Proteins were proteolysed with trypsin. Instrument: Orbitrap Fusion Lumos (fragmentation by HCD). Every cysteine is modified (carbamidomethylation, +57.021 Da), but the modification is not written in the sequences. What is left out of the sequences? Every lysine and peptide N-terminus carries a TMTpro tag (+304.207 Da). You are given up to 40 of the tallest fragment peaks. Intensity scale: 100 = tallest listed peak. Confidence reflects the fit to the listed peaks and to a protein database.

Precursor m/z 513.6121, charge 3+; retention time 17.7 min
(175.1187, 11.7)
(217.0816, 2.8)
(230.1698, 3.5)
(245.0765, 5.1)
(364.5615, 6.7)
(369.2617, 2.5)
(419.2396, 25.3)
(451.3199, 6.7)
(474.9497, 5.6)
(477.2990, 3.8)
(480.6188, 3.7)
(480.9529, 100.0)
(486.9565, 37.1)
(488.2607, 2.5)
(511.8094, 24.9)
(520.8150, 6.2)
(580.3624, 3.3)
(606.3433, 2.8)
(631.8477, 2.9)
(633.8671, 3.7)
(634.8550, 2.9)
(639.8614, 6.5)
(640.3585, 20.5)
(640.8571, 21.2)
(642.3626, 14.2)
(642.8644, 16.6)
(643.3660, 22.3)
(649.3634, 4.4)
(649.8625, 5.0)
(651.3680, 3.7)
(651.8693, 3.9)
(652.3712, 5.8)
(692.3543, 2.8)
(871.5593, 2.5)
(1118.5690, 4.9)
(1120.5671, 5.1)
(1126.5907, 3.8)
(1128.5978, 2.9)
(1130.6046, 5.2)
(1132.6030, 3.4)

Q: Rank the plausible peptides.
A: KSES(ph)PFR (firm, 99%)

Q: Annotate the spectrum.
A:
| m/z | ion |
|---|---|
| 175.12 | y1 |
| 217.08 | int. SE |
| 369.26 | b1 2+ |
| 419.24 | y3 |
| 477.30 | b3 2+ |
| 480.95 | precursor-H3PO4 3+ |
| 488.26 | y4-H3PO4 |
| 511.81 | b4-H3PO4 2+ |
| 633.87 | b6-H3PO4 2+ |

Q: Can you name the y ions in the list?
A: y1 and y3.

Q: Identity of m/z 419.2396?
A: The identity of the m/z 419.2396 peak is y3: the last 3 residues (PFR), charge 1+.

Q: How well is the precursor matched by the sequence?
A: Against the calculated m/z of 513.6123, the error is -0.4 ppm.